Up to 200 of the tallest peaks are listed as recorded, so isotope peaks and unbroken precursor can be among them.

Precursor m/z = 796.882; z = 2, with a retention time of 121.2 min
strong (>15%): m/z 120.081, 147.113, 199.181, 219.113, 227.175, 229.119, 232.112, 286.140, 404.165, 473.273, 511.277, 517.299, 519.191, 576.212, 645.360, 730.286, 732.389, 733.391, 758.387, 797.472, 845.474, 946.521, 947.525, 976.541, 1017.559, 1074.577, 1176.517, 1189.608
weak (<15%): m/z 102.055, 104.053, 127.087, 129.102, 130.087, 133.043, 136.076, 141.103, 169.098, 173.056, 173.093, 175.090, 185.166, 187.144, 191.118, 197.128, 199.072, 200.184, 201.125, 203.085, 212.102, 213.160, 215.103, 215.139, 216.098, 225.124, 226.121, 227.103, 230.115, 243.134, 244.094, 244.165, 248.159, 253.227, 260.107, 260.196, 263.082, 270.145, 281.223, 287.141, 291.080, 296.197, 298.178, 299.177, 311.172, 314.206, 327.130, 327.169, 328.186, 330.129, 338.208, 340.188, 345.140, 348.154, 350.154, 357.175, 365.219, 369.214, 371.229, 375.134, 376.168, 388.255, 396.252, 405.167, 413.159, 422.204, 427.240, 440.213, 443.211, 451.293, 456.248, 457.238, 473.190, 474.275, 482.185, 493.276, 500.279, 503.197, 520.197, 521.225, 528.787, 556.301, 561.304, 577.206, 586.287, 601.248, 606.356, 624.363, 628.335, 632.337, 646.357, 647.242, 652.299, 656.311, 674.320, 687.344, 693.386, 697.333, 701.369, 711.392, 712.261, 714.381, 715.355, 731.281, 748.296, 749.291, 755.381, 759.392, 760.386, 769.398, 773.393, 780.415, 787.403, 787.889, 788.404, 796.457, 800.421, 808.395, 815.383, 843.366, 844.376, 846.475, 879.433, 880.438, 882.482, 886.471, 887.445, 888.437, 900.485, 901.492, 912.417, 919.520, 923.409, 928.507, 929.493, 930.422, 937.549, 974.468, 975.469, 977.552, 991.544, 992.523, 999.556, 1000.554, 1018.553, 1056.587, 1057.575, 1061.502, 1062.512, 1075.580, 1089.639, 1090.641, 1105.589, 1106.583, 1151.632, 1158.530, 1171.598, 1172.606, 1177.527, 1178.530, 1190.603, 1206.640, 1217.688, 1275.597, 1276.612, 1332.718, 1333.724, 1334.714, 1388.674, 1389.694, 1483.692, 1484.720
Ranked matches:
  C(pyrocam)FLDGATLSQEQIK, likely
Annotation: 147.113 [y1], 260.196 [y2], 388.255 [y3], 517.299 [y4], 645.360 [y5], 732.389 [y6], 845.474 [y7], 946.521 [y8], 1017.559 [y9], 1074.577 [y10], 1189.608 [y11], 291.080 [b2], 404.165 [b3], 519.191 [b4], 576.212 [b5], 748.296 [b7], 129.102 [y1-H2O], 130.087 [y1-NH3], 371.229 [y3-NH3], 628.335 [y5-NH3], 714.381 [y6-H2O], 928.507 [y8-H2O], 929.493 [y8-NH3], 999.556 [y9-H2O], 528.787 [y10-H2O^2], 1171.598 [y11-H2O], 730.286 [b7-H2O], 843.366 [b8-H2O], 263.082 [a2], 376.168 [a3], 173.056 [DG internal], 173.093 [AT internal], 187.144 [TL-CO internal], 197.128 [TL-H2O internal], 201.125 [LS internal], 212.102 [GAT-H2O internal], 215.139 [TL internal], 216.098 [SQ internal], 229.119 [LD internal], 230.115 [GAT internal], 244.094 [DGA internal], 286.140 [LDG internal], 327.130 [SQE-H2O internal], 345.140 [SQE internal], 357.175 [LDGA internal], 102.055 [immonium E], 120.081 [immonium F], 287.141 [LDG internal+i], 405.167 [b3+i], 520.197 [b4+i], 646.357 [y5+i], 733.391 [y6+i], 844.376 [b8-H2O+i], 846.475 [y7+i], 947.525 [y8+i], 1000.554 [y9-H2O+i], 1075.580 [y10+i], 1172.606 [y11-H2O+i], 1190.603 [y11+i]

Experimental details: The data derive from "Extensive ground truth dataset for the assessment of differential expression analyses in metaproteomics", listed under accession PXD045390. The sample was digested using trypsin. The measurements used Orbitrap Exploris 480 as the mass spectrometer and HCD for fragmentation.